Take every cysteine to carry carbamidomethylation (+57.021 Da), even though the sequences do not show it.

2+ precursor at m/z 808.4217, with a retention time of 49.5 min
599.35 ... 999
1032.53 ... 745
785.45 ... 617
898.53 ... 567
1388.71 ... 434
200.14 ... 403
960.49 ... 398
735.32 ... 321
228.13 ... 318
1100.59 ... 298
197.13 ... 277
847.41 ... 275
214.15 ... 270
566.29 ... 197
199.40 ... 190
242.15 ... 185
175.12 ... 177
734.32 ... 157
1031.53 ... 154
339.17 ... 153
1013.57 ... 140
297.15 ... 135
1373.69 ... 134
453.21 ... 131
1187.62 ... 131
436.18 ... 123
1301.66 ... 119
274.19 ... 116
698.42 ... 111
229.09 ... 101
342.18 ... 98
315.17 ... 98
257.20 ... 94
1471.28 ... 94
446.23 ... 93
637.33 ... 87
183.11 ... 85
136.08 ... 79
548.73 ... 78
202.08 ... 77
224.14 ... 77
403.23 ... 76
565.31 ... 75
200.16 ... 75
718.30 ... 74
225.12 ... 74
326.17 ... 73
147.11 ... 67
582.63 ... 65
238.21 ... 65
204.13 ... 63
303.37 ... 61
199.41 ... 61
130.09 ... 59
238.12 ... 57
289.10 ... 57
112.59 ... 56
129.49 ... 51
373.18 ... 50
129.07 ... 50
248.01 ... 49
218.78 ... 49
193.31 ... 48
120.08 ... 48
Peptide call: NLSNSSDISVPVEVR (prob. 90%)
Modifications: none
Formula: C67H114N20O26
Calculated monoisotopic mass: 1614.8213 Da
Matched intensity: 49%
Bond coverage: 12 of 14
Protein match: Protein phosphatase 1 binding protein, putative (A0A3Q0KQ98)
Protein's organism: Schistosoma mansoni
Neutral mass: 1614.829 Da
Identified fragments: 175.12 = y1, 197.13 = int. VP, 200.14 = a2, 202.08 = int. SN, 228.13 = b2, 274.19 = y2, 297.15 = b3-H2O, 315.17 = b3, 326.17 = int. PVE, 403.23 = y3, 599.35 = y5, 698.42 = y6, 718.30 = b7, 785.45 = y7, 898.53 = y8, 1013.57 = y9, 1100.59 = y10, 1187.62 = y11, 1301.66 = y12, 1388.71 = y13
Likely interfering peptide: QLNNLALLCQNQGK, charge 2, m/z 807.42; its peaks: 147.11 = y1, 204.13 = y2, 242.15 = b2, 446.23 = y4, 734.32 = y6, 847.41 = y7, 960.49 = y8, 1031.53 = y9

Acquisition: Origin (species): Schistosoma mansoni. Sample details: material: esophageal fragment of adult worm; time: adult, 45 days after mouse infection. Digestion: trypsin. Source instrument: Q Exactive HF.